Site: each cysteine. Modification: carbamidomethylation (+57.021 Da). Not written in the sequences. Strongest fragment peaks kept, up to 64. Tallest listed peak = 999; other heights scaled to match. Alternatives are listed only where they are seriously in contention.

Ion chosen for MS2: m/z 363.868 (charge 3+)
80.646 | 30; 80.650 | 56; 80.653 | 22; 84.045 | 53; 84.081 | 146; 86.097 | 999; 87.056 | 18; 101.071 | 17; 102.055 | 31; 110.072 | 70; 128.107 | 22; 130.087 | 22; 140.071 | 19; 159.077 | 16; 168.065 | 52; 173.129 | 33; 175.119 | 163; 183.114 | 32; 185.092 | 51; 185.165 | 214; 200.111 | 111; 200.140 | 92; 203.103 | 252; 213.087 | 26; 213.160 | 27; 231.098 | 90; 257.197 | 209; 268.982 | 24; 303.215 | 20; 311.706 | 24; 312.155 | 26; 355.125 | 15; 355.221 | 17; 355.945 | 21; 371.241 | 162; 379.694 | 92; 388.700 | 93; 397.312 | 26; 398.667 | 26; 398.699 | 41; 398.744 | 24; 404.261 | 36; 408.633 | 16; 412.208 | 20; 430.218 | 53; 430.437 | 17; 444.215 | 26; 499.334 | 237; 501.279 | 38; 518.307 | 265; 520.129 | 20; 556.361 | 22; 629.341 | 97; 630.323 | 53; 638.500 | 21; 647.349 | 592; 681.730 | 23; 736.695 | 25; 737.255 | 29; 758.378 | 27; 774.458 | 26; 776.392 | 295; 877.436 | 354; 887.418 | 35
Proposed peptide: IVTEENTKR
Certainty: 99%
Molecular formula: C45H80N14O17
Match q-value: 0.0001
Protein match: DedA family protein (FUT82_05445, A0A0B7GYY3)
Position in protein: 90-98
Observed mass: 1088.582 Da
Stretches of unproven order: I1-V2
Labelled peaks: 84.045 -> Imm-E-H2O | 84.081 -> Imm-K-NH3 | 86.097 -> Imm-L/I | 87.056 -> Imm-N | 102.055 -> Imm-E | 175.119 -> y1 | 185.165 -> a2 | 203.103 -> internal-TE-CO | 213.087 -> internal-TE-H2O | 213.160 -> b2 | 231.098 -> internal-TE | 303.215 -> y2 | 379.694 -> y6-H2O²⁺ | 388.700 -> y6²⁺ | 404.261 -> y3 | 430.218 -> y7-H2O²⁺ | 501.279 -> y4-NH3 | 518.307 -> y4 | 629.341 -> y5-H2O | 630.323 -> y5-NH3 | 647.349 -> y5 | 758.378 -> y6-H2O | 776.392 -> y6 | 877.436 -> y7

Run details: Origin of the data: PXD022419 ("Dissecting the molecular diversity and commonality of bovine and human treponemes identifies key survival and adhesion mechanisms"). Recorded for this sample: organism: Treponema phagedenis; material: cell pellet. The sample was digested using trypsin. MS/MS acquired on Q Exactive.